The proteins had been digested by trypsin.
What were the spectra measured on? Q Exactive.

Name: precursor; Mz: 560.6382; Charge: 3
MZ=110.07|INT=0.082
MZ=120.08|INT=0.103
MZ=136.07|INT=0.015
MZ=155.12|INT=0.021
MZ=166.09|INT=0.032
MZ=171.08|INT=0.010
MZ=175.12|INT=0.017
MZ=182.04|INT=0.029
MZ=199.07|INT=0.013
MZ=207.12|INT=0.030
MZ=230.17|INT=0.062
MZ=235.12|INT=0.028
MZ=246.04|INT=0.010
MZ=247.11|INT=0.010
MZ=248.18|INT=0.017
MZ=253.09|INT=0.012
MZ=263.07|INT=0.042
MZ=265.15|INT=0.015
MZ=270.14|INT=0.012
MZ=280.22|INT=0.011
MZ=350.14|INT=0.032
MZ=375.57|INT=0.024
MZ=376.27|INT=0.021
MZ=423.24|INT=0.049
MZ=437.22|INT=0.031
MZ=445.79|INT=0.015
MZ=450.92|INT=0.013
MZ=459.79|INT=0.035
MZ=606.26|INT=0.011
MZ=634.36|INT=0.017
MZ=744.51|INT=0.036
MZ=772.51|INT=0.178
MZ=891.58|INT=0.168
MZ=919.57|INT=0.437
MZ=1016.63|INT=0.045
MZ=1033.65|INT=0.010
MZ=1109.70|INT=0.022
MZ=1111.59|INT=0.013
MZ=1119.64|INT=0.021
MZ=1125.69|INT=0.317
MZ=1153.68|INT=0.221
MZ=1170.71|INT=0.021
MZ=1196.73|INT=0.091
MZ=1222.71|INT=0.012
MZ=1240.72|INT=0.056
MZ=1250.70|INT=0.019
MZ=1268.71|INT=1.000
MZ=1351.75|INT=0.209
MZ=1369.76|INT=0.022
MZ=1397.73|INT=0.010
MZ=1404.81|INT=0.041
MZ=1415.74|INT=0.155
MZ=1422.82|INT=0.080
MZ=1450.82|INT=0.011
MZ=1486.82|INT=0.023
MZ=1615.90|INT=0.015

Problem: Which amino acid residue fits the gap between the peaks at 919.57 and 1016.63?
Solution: The gap equals 97.06 and corresponds to proline (P), which has a residue mass of 97.05.

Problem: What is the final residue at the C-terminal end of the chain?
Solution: Phenylalanine, symbol F.

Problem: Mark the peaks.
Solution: 166.09 y1, 265.15 y2, 772.51 b3, 919.57 b4, 1016.63 b5, 1153.68 b6, 1268.71 b7, 1415.74 b8, 1250.70 b7-H2O, 1351.75 b8-CH4SO, 1397.73 b8-H2O, 1450.82 b9-CH4SO, 744.51 a3, 891.58 a4, 1125.69 a6, 1240.72 a7, 207.12 internal PH-CO, 235.12 internal PH, 247.11 internal M[+15.9949]V, 253.09 internal HD, 263.07 internal DM[+15.9949], 350.14 internal PHD, 110.07 imm(H), 120.08 imm(F), 230.17 tag ion

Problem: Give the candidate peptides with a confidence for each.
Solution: [+229.1629]-K[+229.1629]GQFPHDM[+15.9949]VF
How sure: 98%

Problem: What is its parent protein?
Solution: Large ribosomal subunit protein eL6 (NEMVEDRAFT_v1g236919, A7S4S4), residues 235 to 244.